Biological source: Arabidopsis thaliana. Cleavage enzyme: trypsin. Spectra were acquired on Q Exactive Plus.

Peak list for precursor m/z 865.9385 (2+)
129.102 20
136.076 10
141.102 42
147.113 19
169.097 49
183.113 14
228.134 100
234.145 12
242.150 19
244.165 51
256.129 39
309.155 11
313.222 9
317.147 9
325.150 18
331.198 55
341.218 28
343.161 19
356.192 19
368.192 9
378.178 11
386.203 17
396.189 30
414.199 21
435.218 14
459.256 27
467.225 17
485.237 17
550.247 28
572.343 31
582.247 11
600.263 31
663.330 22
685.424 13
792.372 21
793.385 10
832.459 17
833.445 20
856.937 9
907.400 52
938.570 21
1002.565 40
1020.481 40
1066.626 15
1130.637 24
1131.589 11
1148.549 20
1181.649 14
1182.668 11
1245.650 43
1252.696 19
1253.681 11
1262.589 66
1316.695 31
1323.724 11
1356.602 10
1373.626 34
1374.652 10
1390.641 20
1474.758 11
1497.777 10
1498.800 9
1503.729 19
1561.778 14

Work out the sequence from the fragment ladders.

Precursor: m/z 865.9385; charge: 2+; neutral mass: 1729.862 Da.

y series, read from the C-terminus, beginning at water plus a proton (19.018):
y1 147.113: +128.095 = K
y2 234.145: +87.032 = S
y4 435.218: +201.073 = a gap (could be N + S, in either order)
y5 550.247: +115.029 = D
y6 663.330: +113.083 = L/I
y7 792.372: +129.042 = E
y8 907.400: +115.028 = D
y9 1020.481: +113.081 = L/I
y10 1148.549: +128.068 = Q
y11 1262.589: +114.040 = N
y12 1390.641: +128.052 = Q
y13 1503.729: +113.088 = L/I
Subtract the last y ion from the whole peptide (MH+): 227.14 = a gap (could be A + R, or L/I + N, or Q + V, in either order)

b series, N-terminal end first, starting from the mass of a proton (1.007):
b 228.134: +227.127 = a gap (could be A + R, or L/I + N, or Q + V, in either order)
b 341.218: +113.084 = L/I

These singly charged ions give only part of the sequence: (227.127 Da)LQNQLDELD(201.073 Da)SK. Any L could be I.

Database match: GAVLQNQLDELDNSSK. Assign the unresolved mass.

GAV weighs 227.127, for the gap of 227.127.
NS weighs 201.075, for the gap of 201.073.
Total: 1729.848 Da calculated, 1729.862 Da from the precursor.

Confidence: very likely
Explained peaks:
y1-H2O 129.102
y1 147.113
b3 228.134
y2 234.145
a4 313.222
b4 341.218
int. LQN 356.192
y4 435.218
y5 550.247
y6 663.330
y7 792.372
y14-NH3++ 793.385
y8 907.400
y9 1020.481
y10 1148.549
y11 1262.589
y12-NH3 1373.626
y12 1390.641
y13 1503.729
Likely interfering peptide: PASSAADQGLM(ox)ILQSPK [z=2] - b2 169.097, y2 244.165, b3 256.129, y3 331.198, b4 343.161, b5 414.199, y4 459.256, b6 485.237, y5 572.343, b7 600.263, y6 685.424, y7 832.459, y9 1002.565, y11 1245.650, y12 1316.695, y14 1474.758